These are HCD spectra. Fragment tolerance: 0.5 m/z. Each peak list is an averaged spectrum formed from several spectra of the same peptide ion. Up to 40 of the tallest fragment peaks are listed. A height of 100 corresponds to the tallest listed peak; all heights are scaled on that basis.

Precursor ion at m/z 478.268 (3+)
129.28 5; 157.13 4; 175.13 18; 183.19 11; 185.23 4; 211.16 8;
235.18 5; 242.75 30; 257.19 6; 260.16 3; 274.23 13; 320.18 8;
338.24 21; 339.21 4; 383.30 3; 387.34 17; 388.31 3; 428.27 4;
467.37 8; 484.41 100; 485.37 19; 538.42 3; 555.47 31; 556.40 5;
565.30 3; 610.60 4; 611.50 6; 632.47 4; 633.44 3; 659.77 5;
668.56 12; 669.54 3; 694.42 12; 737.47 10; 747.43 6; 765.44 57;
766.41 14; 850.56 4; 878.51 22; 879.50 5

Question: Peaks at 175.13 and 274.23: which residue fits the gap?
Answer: Gap: 99.10 | Match: valine (V) | Residue mass: 99.07

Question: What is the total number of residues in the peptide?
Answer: Residues: 14.

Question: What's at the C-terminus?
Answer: Arginine (R).

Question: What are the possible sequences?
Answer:
  SLHPSDGALAPIVR (0.99)

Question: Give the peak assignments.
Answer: 484.41 is y(4) | 765.44 is b(8) | 555.47 is y(5) | 242.75 is y(4)^2 | 878.51 is b(9) | 338.24 is b(3) | 485.37 is y(4) 13C | 175.13 is y(1) | 387.34 is y(3) | 766.41 is b(8) 13C | 274.23 is y(2) | 668.56 is y(6) | 694.42 is b(7) | 183.19 is b(2)-H2O | 737.47 is a(8) | 467.37 is y(4)-NH3 | 320.18 is b(3)-H2O | 747.43 is b(8)-H2O | 257.19 is y(2)-NH3 | 556.40 is y(5) 13C | 879.50 is b(9) 13C | 157.13 is y(1)-H2O | 669.54 is y(6) 13C | 538.42 is y(5)-NH3 | 388.31 is y(3) 13C | 383.30 is b(8)^2

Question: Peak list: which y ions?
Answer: y1, y2, y3, y4, y5 and y6.